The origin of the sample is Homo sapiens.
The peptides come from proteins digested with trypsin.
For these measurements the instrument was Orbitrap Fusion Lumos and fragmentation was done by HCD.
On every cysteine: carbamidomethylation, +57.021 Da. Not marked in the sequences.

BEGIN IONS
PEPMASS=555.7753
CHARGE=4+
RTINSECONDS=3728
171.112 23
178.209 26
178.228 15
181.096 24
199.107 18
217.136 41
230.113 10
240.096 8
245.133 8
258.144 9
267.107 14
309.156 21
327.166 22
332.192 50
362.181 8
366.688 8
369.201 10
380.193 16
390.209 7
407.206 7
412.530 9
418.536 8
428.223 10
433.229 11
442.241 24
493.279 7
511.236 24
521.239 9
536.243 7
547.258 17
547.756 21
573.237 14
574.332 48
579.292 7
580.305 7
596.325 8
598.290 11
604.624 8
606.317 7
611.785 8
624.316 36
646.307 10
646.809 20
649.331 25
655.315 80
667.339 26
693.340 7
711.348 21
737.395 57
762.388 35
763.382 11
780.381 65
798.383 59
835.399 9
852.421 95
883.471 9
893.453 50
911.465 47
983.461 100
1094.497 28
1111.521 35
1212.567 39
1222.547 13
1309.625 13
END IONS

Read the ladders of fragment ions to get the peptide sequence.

The precursor at m/z 555.7753, charge 4+, has a neutral mass of 2219.072 Da.

Stepping through the y ions from the C-terminus, beginning from water plus a proton (19.018):
y? 332.192: +313.174 = a gap (residues unknown)
y? 574.332: +242.140 = a gap, perhaps E + L/I, or K + N
y? 737.395: +163.063 = Y
y? 852.421: +115.026 = D
y? 983.461: +131.040 = M
y? 1111.521: +128.060 = Q
y? 1212.567: +101.046 = T
y? 1309.625: +97.058 = P
From the last y ion to the intact peptide (MH+): 910.45 = a gap (residues unknown)

The b-ion series, read from the N-terminus, with a start of 1.007 (one proton):
b2 245.133: +244.126 = a gap, perhaps F + P, or L/I + M
b4 511.236: +266.103 = a gap, perhaps E + H
b5 624.316: +113.080 = L/I
b6 711.348: +87.032 = S
b7 798.383: +87.035 = S
b8 911.465: +113.082 = L/I

Putting the steps together: [244.126][266.103]LSSLPTQMDY[242.140][313.174]. This is not a full sequence. L stands for leucine or isoleucine, which have the same mass.

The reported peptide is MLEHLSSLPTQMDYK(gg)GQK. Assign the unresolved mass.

ML weighs 244.125, for the gap of 244.126.
EH weighs 266.102, for the gap of 266.103.
K(gg) weighs 242.138, for the gap of 242.140.
GQK weighs 313.175, for the gap of 313.174.
Total: 2219.071 Da calculated, 2219.072 Da from the precursor.

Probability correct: 0.99
Marked peaks: 332.192 = y3 +GQK, 574.332 = y4 +K(gg), 737.395 = y5 +Y, 369.201 = y5^2+, 852.421 = y6 +D, 983.461 = y7 +M, 1111.521 = y8 +Q, 1212.567 = y9 +T, 1309.625 = y10 +P, 655.315 = y10^2+, 245.133 = b2 +ML, 511.236 = b4 +EH, 624.316 = b5 +L, 711.348 = b6 +S, 798.383 = b7 +S, 911.465 = b8 +L, 258.144 = y2-NH3, 835.399 = y6-NH3, 1094.497 = y8-NH3, 547.258 = y8-H2O^2+, 547.756 = y8-NH3^2+, 646.307 = y10-H2O^2+, 646.809 = y10-NH3^2+, 693.340 = b6-H2O, 893.453 = b8-H2O, 217.136 = a2, 596.325 = a5, 883.471 = a8, 171.112 = int PT-CO, 181.096 = int PT-H2O, 199.107 = int PT, 230.113 = int TQ, 267.107 = int EH, 309.156 = int PTQ-H2O, 327.166 = int PTQ, 362.181 = int LEH-H2O, 380.193 = int LEH, 428.223 = int K(gg)GQ, 493.279 = int LEHL, 521.239 = int DYK(gg), 573.237 = int PTQMD